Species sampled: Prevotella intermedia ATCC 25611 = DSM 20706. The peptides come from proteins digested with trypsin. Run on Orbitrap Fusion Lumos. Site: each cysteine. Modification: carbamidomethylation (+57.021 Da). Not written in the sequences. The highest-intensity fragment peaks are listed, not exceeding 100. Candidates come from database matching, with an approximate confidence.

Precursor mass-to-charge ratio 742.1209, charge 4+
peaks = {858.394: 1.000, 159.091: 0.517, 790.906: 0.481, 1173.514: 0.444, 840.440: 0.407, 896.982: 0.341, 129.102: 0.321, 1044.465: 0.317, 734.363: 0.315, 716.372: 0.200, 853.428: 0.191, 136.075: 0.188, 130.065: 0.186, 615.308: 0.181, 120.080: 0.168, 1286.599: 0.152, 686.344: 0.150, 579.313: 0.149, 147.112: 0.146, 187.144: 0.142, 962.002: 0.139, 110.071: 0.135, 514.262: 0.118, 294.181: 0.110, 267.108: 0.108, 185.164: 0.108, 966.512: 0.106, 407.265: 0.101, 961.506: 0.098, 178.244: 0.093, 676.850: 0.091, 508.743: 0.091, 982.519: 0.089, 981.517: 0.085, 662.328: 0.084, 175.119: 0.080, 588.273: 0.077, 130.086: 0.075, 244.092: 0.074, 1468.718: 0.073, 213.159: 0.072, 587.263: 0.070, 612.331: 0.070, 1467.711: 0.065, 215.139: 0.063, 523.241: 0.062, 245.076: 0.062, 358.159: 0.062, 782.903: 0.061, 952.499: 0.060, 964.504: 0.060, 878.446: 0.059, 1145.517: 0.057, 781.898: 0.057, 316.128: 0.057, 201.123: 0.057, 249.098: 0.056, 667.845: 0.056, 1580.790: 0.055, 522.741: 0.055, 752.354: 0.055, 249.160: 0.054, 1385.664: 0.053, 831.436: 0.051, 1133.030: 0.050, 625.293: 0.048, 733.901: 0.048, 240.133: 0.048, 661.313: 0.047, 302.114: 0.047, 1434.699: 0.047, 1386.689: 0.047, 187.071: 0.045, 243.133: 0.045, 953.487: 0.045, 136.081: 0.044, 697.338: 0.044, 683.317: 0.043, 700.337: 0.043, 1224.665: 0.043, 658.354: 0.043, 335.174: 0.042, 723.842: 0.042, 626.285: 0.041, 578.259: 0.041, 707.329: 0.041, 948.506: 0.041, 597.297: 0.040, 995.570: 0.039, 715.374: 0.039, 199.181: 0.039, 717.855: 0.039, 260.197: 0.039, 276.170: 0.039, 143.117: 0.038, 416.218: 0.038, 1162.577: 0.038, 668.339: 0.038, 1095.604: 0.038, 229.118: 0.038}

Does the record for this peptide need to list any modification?
Negative.

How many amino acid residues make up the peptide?
Number of residues: 25.

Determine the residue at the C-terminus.
K = lysine.

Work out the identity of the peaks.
[(147.112, "y1 +K"), (294.181, "y2 +F"), (407.265, "y3 +L"), (579.313, "y5 +GD"), (716.372, "y6 +H"), (853.428, "y7 +H"), (966.512, "y8 +I"), (612.331, "y10++ +EK"), (676.850, "y11++ +E"), (1467.711, "y12 +D"), (734.363, "y12++"), (1580.790, "y13 +L"), (790.906, "y13++"), (840.440, "y14++ +V"), (896.982, "y15++ +L"), (961.506, "y16++ +E"), (514.262, "b4"), (615.308, "b5 +T"), (686.344, "b6 +A"), (858.394, "b8 +GD"), (1044.465, "b9 +W"), (522.741, "b9++"), (1173.514, "b10 +E"), (587.263, "b10++"), (1286.599, "b11 +L"), (1385.664, "b12 +V"), (129.102, "y1-H2O"), (130.086, "y1-NH3"), (276.170, "y2-H2O"), (948.506, "y8-H2O"), (667.845, "y11-H2O++"), (781.898, "y13-H2O++"), (831.436, "y14-H2O++"), (952.499, "y16-H2O++"), (597.297, "b5-H2O"), (668.339, "b6-H2O"), (578.259, "b10-H2O++"), (658.354, "a6"), (1145.517, "a10"), (185.164, "int. LV-CO"), (201.123, "int. LD-CO"), (213.159, "int. LV"), (215.139, "int. IE-CO"), (229.118, "int. LD"), (243.133, "int. IE"), (244.092, "int. AGD"), (245.076, "int. ED"), (302.114, "int. DW"), (316.128, "int. WE"), (358.159, "int. IED"), (110.071, "immonium H"), (120.080, "immonium F"), (159.091, "immonium W"), (523.241, "b9++ 13C"), (962.002, "y16++ 13C"), (1468.718, "y12 13C")]

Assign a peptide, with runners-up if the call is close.
RIEDTAGDWELVLDEEKIHHGDLFK
Probability correct: 0.99

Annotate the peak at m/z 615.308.
m/z 615.308 = b5; the first 5 residues (RIEDT), charge 1+.

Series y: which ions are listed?
y1, y2, y3, y5, y6, y7, y8, y10, y11, y12, y13, y14, y15 and y16.

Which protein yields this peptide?
1,4-alpha-glucan branching enzyme (CUC04_03135, A0A2G9IFE7), residues 110 to 134.